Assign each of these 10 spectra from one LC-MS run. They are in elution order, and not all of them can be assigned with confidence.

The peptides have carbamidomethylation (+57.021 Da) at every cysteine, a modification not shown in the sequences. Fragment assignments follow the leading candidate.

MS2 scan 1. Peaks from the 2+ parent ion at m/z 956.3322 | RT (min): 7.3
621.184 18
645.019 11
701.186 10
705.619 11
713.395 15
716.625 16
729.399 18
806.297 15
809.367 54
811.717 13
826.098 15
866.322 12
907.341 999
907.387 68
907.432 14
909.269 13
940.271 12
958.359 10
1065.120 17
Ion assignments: nothing assigned
Interpretation: no confident match

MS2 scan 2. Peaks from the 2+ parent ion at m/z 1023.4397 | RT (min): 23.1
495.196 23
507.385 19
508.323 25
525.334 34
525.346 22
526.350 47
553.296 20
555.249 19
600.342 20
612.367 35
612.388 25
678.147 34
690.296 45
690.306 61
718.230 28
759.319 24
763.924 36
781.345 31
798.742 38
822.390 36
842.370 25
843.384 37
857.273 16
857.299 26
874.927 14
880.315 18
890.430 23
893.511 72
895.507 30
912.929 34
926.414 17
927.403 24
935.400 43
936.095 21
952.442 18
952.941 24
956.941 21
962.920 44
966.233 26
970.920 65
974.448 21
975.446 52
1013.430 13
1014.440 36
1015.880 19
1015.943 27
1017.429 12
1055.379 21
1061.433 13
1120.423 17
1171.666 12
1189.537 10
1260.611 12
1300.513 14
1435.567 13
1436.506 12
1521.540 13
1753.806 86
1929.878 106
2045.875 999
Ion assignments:
690.30,y7
857.30,y8
1521.54,y14
525.33,b5
612.37,b6
842.37,b15++
935.40,b17++
970.92,b18++
759.32,y8-H3PO4
893.51,b9-H3PO4
974.45,parent-H3PO4++
1014.44,parent-H2O++
2045.88,parent
Interpretation: KPVTVSPTT(ph)PTS(ph)PTEGEAS (prob. 0.30); alternatively KPVTVSPT(ph)TPTS(ph)PTEGEAS (prob. 0.25); alternatively KPVTVS(ph)PTTPTS(ph)PTEGEAS (prob. 0.25)
Positional isomers that this scan does not fully resolve.

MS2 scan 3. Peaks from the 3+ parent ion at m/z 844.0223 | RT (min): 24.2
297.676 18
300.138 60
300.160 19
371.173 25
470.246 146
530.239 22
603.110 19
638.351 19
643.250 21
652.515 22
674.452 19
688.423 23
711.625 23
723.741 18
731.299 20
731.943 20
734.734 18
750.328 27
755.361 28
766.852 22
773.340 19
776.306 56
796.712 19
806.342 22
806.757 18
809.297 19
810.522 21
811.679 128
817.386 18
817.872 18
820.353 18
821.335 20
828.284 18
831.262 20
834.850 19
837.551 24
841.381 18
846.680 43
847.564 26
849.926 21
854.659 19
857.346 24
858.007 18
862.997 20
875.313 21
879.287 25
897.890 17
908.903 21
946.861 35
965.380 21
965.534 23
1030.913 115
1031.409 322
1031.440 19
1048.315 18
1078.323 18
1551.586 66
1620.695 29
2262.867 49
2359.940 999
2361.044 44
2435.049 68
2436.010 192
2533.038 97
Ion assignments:
946.86,y17++
1030.91,y19++
2262.87,y21
2359.94,y22
470.25,b5
897.89,y17-H3PO4++
2361.04,y23-H3PO4
300.14,internal PMA
371.17,internal MAPA
Interpretation: AVPMAPAPAS(ph)PGSSNDSSARS(ph)QER (prob. 0.10); alternatively AVPMAPAPAS(ph)PGSSNDSS(ph)ARSQER (prob. 0.05); alternatively AVPMAPAPAS(ph)PGSSNDS(ph)SARSQER (prob. 0.05); alternatively AVPMAPAPAS(ph)PGSS(ph)NDSSARSQER (prob. 0.05)
Positional isomers that this scan does not fully resolve.

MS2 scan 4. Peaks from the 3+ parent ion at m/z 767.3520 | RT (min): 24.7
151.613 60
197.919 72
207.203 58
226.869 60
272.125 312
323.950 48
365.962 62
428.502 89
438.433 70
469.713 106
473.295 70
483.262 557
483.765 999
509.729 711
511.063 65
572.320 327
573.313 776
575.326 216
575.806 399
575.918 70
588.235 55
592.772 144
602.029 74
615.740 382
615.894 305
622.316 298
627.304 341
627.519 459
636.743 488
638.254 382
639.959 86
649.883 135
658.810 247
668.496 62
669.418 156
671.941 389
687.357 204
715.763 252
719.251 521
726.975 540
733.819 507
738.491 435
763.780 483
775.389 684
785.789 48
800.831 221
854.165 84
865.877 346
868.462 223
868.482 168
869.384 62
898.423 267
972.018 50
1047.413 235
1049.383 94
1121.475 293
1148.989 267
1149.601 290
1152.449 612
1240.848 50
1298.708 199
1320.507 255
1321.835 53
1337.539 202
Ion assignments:
572.32,y6
868.46,y9
483.26,y10++
1149.60,y12
800.83,b15++
615.74,b11-H2O++
Interpretation: EHY(ph)PVSSPSSPSPPAQPGGVSR (prob. 0.50); alternatively EHYPVSSPSS(ph)PSPPAQPGGVSR (prob. 0.05)
Positional isomers that this scan does not fully resolve.

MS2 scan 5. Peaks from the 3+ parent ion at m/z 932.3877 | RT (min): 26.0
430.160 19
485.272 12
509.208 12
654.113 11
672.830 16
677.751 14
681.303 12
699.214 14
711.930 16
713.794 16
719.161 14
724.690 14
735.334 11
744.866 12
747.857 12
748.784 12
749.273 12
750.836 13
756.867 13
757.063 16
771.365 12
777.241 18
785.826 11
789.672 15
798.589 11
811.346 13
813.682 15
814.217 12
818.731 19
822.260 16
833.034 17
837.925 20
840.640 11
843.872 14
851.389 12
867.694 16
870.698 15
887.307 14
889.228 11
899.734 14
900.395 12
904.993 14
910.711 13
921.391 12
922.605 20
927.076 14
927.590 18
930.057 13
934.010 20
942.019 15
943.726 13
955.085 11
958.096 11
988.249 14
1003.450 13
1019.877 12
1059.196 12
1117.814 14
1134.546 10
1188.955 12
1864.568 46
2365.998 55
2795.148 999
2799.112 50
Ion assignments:
735.33,y13++
2366.00,y21
430.16,b5
509.21,b6-H2O
899.73,parent-H3PO4+++
2795.15,parent
Interpretation: GEGDAPFS(ph)EPGTTSTQRPSS(ph)PETATK (prob. 0.20); alternatively GEGDAPFSEPGTT(ph)STQRPSS(ph)PETATK (prob. 0.05); alternatively GEGDAPFSEPGT(ph)TSTQRPSS(ph)PETATK (prob. 0.05)
Positional isomers that this scan does not fully resolve.

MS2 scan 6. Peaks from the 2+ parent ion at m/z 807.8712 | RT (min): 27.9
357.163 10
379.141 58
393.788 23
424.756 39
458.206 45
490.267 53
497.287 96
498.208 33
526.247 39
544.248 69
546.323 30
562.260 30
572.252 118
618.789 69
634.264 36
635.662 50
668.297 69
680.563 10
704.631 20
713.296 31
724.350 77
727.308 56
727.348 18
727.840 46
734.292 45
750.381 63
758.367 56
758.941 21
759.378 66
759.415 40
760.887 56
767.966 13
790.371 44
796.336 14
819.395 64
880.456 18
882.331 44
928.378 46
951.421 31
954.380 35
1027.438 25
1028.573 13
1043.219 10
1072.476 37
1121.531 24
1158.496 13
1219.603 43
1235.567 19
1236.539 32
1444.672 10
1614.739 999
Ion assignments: nothing assigned
Interpretation: unassigned

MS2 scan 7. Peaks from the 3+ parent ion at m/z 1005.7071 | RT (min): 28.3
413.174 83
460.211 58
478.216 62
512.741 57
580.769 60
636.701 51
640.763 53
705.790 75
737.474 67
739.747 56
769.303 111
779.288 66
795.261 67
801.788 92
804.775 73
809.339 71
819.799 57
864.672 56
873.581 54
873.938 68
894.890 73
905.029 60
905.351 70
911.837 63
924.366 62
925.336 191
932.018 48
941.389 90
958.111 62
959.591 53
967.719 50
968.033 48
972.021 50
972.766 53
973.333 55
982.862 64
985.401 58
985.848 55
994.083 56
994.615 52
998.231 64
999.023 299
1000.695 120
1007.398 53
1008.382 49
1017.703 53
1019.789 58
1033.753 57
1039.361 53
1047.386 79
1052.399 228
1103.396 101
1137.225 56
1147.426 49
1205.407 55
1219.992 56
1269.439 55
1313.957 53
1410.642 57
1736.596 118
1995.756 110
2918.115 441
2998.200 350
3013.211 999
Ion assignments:
478.22,y4
1052.40,y9
769.30,y13++
413.17,b4
905.35,b8
739.75,b12++
1736.60,b14
925.34,b15++
1205.41,b20++
1269.44,b21++
460.21,y4-H2O
1047.39,y17-NH3++
1103.40,b10-H3PO4
795.26,b13-H2O++
819.80,b14-H3PO4++
973.33,b16-H2O++
Interpretation: HSTSPS(ph)LDS(ph)EYNEELNEDDSQSDEK (prob. 0.25); alternatively HSTS(ph)PSLDS(ph)EYNEELNEDDSQSDEK (prob. 0.10); alternatively HSTS(ph)PS(ph)LDSEYNEELNEDDSQSDEK (prob. 0.10); alternatively HS(ph)TS(ph)PSLDSEYNEELNEDDSQSDEK (prob. 0.10)
Positional isomers that this scan does not fully resolve.

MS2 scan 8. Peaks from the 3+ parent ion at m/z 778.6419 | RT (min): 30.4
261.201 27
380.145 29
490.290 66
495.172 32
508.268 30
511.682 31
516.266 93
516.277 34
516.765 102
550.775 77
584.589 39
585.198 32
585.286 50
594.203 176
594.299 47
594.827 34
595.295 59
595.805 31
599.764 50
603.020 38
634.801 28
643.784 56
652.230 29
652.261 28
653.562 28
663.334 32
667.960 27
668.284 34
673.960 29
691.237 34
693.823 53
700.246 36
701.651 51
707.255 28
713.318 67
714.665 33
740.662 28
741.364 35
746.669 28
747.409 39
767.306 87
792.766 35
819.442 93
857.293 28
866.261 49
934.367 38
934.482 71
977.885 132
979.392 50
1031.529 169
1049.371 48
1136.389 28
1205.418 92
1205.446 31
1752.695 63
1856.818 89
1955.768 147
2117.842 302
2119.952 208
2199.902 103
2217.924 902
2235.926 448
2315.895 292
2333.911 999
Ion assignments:
490.29,y4
819.44,y7
934.48,y8
1031.53,y9
516.27,y9++
599.76,y10++
1752.70,y15
934.37,y16++
977.89,y17++
652.26,y17+++
2117.84,y18
380.15,b3
1049.37,b9
1136.39,b10
866.26,b15++
550.78,y10-H3PO4++
594.30,y11-H3PO4++
1856.82,y17-H3PO4
1205.42,b11-H3PO4
2333.91,parent
516.77,y9++ M+1
Interpretation: DTYSDRS(ph)GSSS(ph)PDSEITELK (prob. 0.65); alternatively DTYSDRSGS(ph)SS(ph)PDSEITELK (prob. 0.20); alternatively DTYS(ph)DRSGSSS(ph)PDSEITELK (prob. 0.10)
Positional isomers that this scan does not fully resolve.

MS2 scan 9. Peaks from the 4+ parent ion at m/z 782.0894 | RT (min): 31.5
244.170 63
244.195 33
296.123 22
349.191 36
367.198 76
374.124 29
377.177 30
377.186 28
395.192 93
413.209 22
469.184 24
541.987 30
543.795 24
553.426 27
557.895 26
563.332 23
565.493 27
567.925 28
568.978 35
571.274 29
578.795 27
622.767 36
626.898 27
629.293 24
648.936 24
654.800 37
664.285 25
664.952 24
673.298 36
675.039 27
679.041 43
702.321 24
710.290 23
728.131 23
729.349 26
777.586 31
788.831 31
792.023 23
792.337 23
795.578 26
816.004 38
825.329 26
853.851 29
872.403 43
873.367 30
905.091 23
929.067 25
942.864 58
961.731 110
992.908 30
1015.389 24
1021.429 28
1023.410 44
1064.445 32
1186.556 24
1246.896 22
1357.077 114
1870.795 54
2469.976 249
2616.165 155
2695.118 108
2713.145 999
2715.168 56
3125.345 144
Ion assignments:
244.17,y2
571.27,y5
788.83,y13++
1064.45,y18++
2713.15,y24
1357.08,y24++
413.21,b4
2695.12,y24-H2O
296.12,b3-H2O
395.19,b4-H2O
777.59,parent-H2O++++
3125.35,parent
Interpretation: EPSVPASCAVSATYERS(ph)PS(ph)PAHLPDDPK (prob. 0.55)

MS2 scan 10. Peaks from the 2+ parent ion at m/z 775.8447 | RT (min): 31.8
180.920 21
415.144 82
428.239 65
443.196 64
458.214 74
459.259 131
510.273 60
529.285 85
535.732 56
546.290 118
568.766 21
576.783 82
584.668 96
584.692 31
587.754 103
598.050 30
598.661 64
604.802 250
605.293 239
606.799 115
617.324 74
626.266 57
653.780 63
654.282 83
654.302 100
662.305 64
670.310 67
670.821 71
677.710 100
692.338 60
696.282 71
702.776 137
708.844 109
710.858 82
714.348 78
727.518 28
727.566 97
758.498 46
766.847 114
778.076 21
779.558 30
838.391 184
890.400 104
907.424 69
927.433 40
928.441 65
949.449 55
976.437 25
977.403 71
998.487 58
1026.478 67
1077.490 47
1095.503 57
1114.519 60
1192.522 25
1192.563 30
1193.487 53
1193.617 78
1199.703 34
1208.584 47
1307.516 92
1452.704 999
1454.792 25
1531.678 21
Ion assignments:
459.26,y4
546.29,y5
838.39,y7
1026.48,y9
1193.49,y10
653.78,y11++
626.27,b5
1307.52,b11
692.34,y6-NH3
1095.50,y10-H3PO4
1208.58,y11-H3PO4
604.80,y11-H3PO4++
670.31,y12-H3PO4++
907.42,b8-H3PO4
766.85,parent-H2O++
654.28,y11++ M+1
Interpretation: LMLS(ph)TSEYSQSPK (prob. 0.98)
Precursor error: +0.9 ppm; Bond coverage: 8 of 12

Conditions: The material is from Homo sapiens. Sample details: strain: HEK293T; material: cell lysate; extract: TiO2 phosphopeptide enrichment. For digestion, trypsin was used.